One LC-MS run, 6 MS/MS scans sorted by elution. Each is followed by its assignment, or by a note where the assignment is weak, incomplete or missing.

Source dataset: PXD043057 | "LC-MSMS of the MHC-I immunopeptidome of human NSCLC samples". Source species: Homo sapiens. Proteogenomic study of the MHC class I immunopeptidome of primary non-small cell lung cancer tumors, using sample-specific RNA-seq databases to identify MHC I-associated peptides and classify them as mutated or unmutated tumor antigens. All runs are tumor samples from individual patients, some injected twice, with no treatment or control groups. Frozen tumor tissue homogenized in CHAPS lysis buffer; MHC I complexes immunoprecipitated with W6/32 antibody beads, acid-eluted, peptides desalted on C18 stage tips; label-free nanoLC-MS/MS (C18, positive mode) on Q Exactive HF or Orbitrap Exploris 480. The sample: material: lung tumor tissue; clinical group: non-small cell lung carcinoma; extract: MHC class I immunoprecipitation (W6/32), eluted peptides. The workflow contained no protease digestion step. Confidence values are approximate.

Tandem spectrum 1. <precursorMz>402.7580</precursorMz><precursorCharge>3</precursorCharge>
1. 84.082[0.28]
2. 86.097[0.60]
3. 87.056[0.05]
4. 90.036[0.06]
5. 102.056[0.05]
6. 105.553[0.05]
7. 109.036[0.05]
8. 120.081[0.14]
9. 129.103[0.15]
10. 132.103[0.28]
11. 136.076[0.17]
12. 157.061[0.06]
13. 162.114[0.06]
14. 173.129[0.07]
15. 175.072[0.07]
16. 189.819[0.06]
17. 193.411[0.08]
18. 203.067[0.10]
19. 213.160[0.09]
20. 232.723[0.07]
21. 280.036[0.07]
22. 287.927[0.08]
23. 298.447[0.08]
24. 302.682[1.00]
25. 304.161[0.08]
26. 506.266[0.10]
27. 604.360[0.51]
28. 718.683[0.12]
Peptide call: unassigned

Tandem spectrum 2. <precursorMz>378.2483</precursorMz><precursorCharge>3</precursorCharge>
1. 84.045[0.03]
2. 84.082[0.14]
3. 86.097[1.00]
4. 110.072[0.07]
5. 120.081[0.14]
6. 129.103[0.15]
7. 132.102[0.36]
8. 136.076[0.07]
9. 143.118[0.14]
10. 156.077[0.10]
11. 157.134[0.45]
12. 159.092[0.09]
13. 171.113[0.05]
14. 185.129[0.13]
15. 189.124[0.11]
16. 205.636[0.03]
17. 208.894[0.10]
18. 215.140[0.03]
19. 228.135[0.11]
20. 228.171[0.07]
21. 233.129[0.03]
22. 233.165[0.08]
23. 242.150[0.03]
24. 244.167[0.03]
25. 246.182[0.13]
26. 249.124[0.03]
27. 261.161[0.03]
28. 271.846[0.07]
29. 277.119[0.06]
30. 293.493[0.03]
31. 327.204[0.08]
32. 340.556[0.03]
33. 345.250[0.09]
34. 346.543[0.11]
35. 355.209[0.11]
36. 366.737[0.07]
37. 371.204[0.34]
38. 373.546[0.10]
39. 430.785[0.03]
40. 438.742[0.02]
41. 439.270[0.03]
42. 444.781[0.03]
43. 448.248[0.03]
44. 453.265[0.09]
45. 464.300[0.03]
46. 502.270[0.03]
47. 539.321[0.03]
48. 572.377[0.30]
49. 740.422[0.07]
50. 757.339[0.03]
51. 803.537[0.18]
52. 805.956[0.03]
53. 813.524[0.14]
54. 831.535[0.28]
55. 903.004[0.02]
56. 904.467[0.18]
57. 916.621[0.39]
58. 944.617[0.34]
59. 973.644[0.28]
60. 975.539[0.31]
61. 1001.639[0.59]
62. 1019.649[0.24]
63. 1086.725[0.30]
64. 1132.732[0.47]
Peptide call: no peptide assigned

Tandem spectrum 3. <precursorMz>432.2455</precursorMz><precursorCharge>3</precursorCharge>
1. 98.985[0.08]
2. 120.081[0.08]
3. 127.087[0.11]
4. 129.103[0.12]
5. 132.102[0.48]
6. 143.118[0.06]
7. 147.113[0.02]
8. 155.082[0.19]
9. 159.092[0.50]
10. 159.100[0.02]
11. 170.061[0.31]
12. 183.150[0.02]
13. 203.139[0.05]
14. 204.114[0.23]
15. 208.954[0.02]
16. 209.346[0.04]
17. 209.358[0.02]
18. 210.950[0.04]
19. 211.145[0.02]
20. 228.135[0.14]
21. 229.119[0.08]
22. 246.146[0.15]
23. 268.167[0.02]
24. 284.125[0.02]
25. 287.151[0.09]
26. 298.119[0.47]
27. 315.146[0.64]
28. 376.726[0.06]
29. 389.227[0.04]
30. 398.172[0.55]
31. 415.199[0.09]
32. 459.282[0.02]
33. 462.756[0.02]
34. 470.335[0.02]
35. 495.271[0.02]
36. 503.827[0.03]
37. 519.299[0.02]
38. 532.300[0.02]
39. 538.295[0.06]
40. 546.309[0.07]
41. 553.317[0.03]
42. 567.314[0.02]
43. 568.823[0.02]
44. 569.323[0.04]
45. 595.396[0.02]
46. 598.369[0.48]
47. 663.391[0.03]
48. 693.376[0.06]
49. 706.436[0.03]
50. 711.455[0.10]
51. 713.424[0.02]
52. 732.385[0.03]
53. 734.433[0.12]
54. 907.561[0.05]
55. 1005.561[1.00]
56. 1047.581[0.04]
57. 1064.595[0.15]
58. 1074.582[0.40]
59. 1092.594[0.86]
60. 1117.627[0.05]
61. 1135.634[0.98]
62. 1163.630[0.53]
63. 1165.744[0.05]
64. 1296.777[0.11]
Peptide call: GPRRPVNLDSAL [medium]
What each peak is:
1. 98.985[0.08] [none]
2. 120.081[0.08] [none]
3. 127.087[0.11] [a2+]
4. 129.103[0.12] [none]
5. 132.102[0.48] [y1+]
6. 143.118[0.06] [none]
7. 147.113[0.02] [none]
8. 155.082[0.19] [b2+]
9. 159.092[0.50] [none]
10. 159.100[0.02] [none]
11. 170.061[0.31] [none]
12. 183.150[0.02] [none]
13. 203.139[0.05] [y2+]
14. 204.114[0.23] [none]
15. 208.954[0.02] [none]
16. 209.346[0.04] [none]
17. 209.358[0.02] [none]
18. 210.950[0.04] [none]
19. 211.145[0.02] [none]
20. 228.135[0.14] [none]
21. 229.119[0.08] [none]
22. 246.146[0.15] [none]
23. 268.167[0.02] [none]
24. 284.125[0.02] [none]
25. 287.151[0.09] [none]
26. 298.119[0.47] [none]
27. 315.146[0.64] [none]
28. 376.726[0.06] [none]
29. 389.227[0.04] [b7++]
30. 398.172[0.55] [none]
31. 415.199[0.09] [none]
32. 459.282[0.02] [none]
33. 462.756[0.02] [none]
34. 470.335[0.02] [none]
35. 495.271[0.02] [none]
36. 503.827[0.03] [none]
37. 519.299[0.02] [none]
38. 532.300[0.02] [none]
39. 538.295[0.06] [none]
40. 546.309[0.07] [none]
41. 553.317[0.03] [none]
42. 567.314[0.02] [none]
43. 568.823[0.02] [none]
44. 569.323[0.04] [none]
45. 595.396[0.02] [none]
46. 598.369[0.48] [none]
47. 663.391[0.03] [none]
48. 693.376[0.06] [none]
49. 706.436[0.03] [none]
50. 711.455[0.10] [none]
51. 713.424[0.02] [none]
52. 732.385[0.03] [none]
53. 734.433[0.12] [none]
54. 907.561[0.05] [none]
55. 1005.561[1.00] [b9+]
56. 1047.581[0.04] [none]
57. 1064.595[0.15] [a10+]
58. 1074.582[0.40] [b10-H2O+]
59. 1092.594[0.86] [b10+]
60. 1117.627[0.05] [none]
61. 1135.634[0.98] [a11+]
62. 1163.630[0.53] [b11+]
63. 1165.744[0.05] [none]
64. 1296.777[0.11] [none]

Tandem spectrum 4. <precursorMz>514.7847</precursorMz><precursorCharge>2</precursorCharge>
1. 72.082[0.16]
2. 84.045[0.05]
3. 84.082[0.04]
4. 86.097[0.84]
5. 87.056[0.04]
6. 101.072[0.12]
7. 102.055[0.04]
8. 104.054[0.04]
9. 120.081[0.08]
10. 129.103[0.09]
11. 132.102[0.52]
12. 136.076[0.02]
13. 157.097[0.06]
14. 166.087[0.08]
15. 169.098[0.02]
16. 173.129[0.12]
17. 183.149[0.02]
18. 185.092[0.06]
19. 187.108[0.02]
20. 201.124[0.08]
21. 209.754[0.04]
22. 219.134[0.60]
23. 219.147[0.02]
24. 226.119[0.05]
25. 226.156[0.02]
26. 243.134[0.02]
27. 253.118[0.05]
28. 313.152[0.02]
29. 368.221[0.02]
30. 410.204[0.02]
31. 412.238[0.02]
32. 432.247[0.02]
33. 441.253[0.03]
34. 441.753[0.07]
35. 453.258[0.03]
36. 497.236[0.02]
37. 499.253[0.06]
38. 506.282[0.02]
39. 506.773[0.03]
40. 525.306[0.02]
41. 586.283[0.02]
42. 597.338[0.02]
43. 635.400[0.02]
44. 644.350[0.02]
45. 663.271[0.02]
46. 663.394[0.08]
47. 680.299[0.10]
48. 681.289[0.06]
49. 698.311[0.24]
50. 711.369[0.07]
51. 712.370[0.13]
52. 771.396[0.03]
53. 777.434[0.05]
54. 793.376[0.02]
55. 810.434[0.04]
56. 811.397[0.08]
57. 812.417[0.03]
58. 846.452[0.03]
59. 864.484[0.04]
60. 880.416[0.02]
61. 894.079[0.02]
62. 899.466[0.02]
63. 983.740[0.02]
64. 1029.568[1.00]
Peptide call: APKVEADVSL [low] or APTVEVNVSL [very low]
Another sequence also explains some of the peaks.
What each peak is, assuming the first:
1. 72.082[0.16] [imm. V]
2. 84.045[0.05] [imm. E-H2O]
3. 84.082[0.04] [imm. K-NH3]
4. 86.097[0.84] [imm. L/I]
5. 87.056[0.04] [none]
6. 101.072[0.12] [none]
7. 102.055[0.04] [imm. E]
8. 104.054[0.04] [none]
9. 120.081[0.08] [none]
10. 129.103[0.09] [none]
11. 132.102[0.52] [y1+]
12. 136.076[0.02] [none]
13. 157.097[0.06] [none]
14. 166.087[0.08] [none]
15. 169.098[0.02] [b2+]
16. 173.129[0.12] [none]
17. 183.149[0.02] [none]
18. 185.092[0.06] [none]
19. 187.108[0.02] [int. VS]
20. 201.124[0.08] [y2-H2O+]
21. 209.754[0.04] [none]
22. 219.134[0.60] [y2+]
23. 219.147[0.02] [none]
24. 226.119[0.05] [none]
25. 226.156[0.02] [int. PK]
26. 243.134[0.02] [none]
27. 253.118[0.05] [none]
28. 313.152[0.02] [none]
29. 368.221[0.02] [none]
30. 410.204[0.02] [none]
31. 412.238[0.02] [none]
32. 432.247[0.02] [none]
33. 441.253[0.03] [none]
34. 441.753[0.07] [none]
35. 453.258[0.03] [none]
36. 497.236[0.02] [none]
37. 499.253[0.06] [none]
38. 506.282[0.02] [none]
39. 506.773[0.03] [none]
40. 525.306[0.02] [b5+]
41. 586.283[0.02] [none]
42. 597.338[0.02] [none]
43. 635.400[0.02] [none]
44. 644.350[0.02] [none]
45. 663.271[0.02] [none]
46. 663.394[0.08] [none]
47. 680.299[0.10] [none]
48. 681.289[0.06] [none]
49. 698.311[0.24] [none]
50. 711.369[0.07] [b7+]
51. 712.370[0.13] [none]
52. 771.396[0.03] [none]
53. 777.434[0.05] [none]
54. 793.376[0.02] [none]
55. 810.434[0.04] [b8+]
56. 811.397[0.08] [none]
57. 812.417[0.03] [none]
58. 846.452[0.03] [none]
59. 864.484[0.04] [none]
60. 880.416[0.02] [none]
61. 894.079[0.02] [none]
62. 899.466[0.02] [none]
63. 983.740[0.02] [none]
64. 1029.568[1.00] [none]

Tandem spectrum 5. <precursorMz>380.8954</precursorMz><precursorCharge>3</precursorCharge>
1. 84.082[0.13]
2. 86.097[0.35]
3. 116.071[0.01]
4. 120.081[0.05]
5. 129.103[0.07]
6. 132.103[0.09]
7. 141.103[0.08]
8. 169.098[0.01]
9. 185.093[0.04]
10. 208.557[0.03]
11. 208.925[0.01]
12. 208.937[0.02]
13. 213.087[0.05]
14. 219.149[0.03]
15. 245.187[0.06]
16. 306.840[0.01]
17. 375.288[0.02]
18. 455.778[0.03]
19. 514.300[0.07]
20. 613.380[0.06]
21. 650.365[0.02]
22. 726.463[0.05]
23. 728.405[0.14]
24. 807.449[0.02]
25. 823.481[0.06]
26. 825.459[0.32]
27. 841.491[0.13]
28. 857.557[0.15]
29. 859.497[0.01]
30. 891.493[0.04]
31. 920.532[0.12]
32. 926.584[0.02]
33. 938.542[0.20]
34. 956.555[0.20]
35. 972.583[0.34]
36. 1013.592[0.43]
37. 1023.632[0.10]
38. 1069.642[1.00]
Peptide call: APDSQRLKLL [fairly high]
Mods: none
Bond coverage: 5 of 9
Source protein: Structural maintenance of chromosomes protein 3 (SMC3, Q9UQE7)
What each peak is:
1. 84.082[0.13] [imm. K-NH3]
2. 86.097[0.35] [imm. L/I]
3. 116.071[0.01] [none]
4. 120.081[0.05] [none]
5. 129.103[0.07] [none]
6. 132.103[0.09] [y1+]
7. 141.103[0.08] [a2+]
8. 169.098[0.01] [b2+]
9. 185.093[0.04] [int. PD-CO]
10. 208.557[0.03] [none]
11. 208.925[0.01] [none]
12. 208.937[0.02] [none]
13. 213.087[0.05] [int. PD]
14. 219.149[0.03] [none]
15. 245.187[0.06] [y2+]
16. 306.840[0.01] [none]
17. 375.288[0.02] [none]
18. 455.778[0.03] [none]
19. 514.300[0.07] [none]
20. 613.380[0.06] [none]
21. 650.365[0.02] [none]
22. 726.463[0.05] [none]
23. 728.405[0.14] [none]
24. 807.449[0.02] [none]
25. 823.481[0.06] [none]
26. 825.459[0.32] [none]
27. 841.491[0.13] [none]
28. 857.557[0.15] [y7+]
29. 859.497[0.01] [none]
30. 891.493[0.04] [none]
31. 920.532[0.12] [none]
32. 926.584[0.02] [none]
33. 938.542[0.20] [none]
34. 956.555[0.20] [none]
35. 972.583[0.34] [y8+]
36. 1013.592[0.43] [none]
37. 1023.632[0.10] [none]
38. 1069.642[1.00] [y9+]

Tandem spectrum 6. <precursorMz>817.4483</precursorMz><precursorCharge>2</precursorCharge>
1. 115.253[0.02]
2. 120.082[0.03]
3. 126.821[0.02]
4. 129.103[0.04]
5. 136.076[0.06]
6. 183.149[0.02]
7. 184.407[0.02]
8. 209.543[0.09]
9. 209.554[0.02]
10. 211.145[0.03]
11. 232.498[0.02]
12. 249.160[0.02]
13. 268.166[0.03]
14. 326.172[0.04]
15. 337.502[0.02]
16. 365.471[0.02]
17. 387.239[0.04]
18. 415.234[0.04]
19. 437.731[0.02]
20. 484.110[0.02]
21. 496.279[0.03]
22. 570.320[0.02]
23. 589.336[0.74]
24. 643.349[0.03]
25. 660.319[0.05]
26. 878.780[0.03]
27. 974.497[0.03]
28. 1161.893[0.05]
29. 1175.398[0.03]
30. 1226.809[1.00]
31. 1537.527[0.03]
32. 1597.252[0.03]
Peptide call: no confident match